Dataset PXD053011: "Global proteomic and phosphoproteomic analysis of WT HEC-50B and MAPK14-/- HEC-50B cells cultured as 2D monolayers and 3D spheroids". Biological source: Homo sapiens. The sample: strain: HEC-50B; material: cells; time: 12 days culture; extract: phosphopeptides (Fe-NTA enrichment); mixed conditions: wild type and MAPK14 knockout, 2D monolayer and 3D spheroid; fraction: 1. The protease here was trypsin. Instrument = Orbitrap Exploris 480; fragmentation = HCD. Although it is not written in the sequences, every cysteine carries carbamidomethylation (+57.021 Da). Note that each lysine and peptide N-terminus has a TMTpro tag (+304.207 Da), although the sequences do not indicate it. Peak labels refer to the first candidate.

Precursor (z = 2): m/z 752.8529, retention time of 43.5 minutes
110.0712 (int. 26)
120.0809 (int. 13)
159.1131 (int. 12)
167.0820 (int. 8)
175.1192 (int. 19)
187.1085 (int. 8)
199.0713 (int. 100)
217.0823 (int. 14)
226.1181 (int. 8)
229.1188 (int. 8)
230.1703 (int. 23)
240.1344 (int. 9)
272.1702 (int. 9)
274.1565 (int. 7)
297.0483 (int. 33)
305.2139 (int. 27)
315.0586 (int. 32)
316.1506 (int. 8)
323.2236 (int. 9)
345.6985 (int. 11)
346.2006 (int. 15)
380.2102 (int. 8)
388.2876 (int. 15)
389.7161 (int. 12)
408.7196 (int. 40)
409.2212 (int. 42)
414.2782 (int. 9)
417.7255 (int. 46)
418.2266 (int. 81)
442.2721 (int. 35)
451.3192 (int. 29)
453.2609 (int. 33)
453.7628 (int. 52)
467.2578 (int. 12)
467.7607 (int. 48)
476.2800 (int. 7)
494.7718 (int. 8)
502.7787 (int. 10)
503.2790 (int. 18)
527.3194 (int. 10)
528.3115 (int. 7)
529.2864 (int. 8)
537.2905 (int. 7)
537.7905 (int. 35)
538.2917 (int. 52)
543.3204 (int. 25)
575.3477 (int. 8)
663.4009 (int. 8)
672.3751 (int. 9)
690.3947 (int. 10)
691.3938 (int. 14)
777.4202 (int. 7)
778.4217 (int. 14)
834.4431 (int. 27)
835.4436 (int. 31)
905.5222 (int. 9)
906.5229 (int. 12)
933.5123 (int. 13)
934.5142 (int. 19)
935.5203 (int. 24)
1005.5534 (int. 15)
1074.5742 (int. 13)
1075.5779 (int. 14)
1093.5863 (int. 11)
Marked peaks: 442.2721 -> b1 | 543.3204 -> b2 | 690.3947 -> b3 | 777.4202 -> b4 | 834.4431 -> b5 | 417.7255 -> b5^2+ | 933.5123 -> b6 | 467.2578 -> b6^2+ | 502.7787 -> b7^2+ | 217.0823 -> y2-H2O | 316.1506 -> y3-H2O | 672.3751 -> b3-H2O | 408.7196 -> b5-H2O^2+ | 537.2905 -> b8-H3PO4^2+ | 414.2782 -> a1 | 905.5222 -> a6 | 110.0712 -> immonium H | 120.0809 -> immonium F | 305.2139 -> whole tag
Assignment: HTFSGVAS[+79.9663]VES
Probability: 75%
Next best: HTFSGVASVES[+79.9663] [25%]
Too few site-determining ions to place the modification firmly.
Source protein: Alpha-2-HS-glycoprotein (AHSG, P12763) | Observed mass: 1503.691 Da